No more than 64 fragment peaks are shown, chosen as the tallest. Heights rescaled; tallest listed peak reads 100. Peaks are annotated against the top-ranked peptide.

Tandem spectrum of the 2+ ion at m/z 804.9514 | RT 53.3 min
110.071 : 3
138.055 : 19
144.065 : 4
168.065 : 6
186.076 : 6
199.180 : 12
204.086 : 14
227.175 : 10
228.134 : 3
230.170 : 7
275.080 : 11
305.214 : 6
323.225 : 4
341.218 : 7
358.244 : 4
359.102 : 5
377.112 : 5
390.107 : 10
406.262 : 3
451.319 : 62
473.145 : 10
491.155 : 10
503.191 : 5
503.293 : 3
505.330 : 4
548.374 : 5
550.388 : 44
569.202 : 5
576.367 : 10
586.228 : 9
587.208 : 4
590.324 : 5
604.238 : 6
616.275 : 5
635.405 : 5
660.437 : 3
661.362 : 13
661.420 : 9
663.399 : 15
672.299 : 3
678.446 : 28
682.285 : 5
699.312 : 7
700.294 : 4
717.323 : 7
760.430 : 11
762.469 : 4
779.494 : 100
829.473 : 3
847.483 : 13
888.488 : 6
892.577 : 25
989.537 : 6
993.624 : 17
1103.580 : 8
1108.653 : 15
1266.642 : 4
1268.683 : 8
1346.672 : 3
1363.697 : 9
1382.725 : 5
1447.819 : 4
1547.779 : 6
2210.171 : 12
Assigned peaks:
199.180  a2
227.175  b2
228.134  internal-LN
275.080  internal-NC[Carbamidomethyl]
305.214  tag ion
341.218  b3
359.102  internal-C[Carbamidomethyl]DT-18
377.112  internal-C[Carbamidomethyl]DT
390.107  internal-NC[Carbamidomethyl]D
451.319  y1
491.155  internal-NC[Carbamidomethyl]DT
503.191  internal-LNC[Carbamidomethyl]D
550.388  y2
616.275  b5
660.437  y3-18
661.420  y3-17
678.446  y3
699.312  b6-18
700.294  b6-17
717.323  b6
762.469  y4-17
779.494  y4
892.577  y5
993.624  y6
1108.653  y7
1268.683  y8
1382.725  y9
Call: ILNC[Carbamidomethyl]DTITQVK[TMTpro]
Match probability: 0.99
Close rivals: none close
PTMs: carbamidomethylation on C4 and a TMTpro tag on K11 | Theoretical neutral mass: 1607.8877 Da | Error: +0.3 ppm | Share of listed intensity explained: 62% | Bond coverage: 9 of 10 | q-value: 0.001 | Observed mass: 1607.888 Da | Order not fixed by the main ion series: none

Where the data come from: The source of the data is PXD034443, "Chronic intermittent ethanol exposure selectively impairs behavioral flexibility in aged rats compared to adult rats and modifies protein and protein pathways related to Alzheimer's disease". Material from Rattus norvegicus was analysed. The sample: material: hippocampus; time: young adult (8 weeks old at start); tmt mix: ethanol gavage and water gavage rats; fraction: 24. The proteins had been digested by trypsin. Analysis was carried out on Q Exactive HF.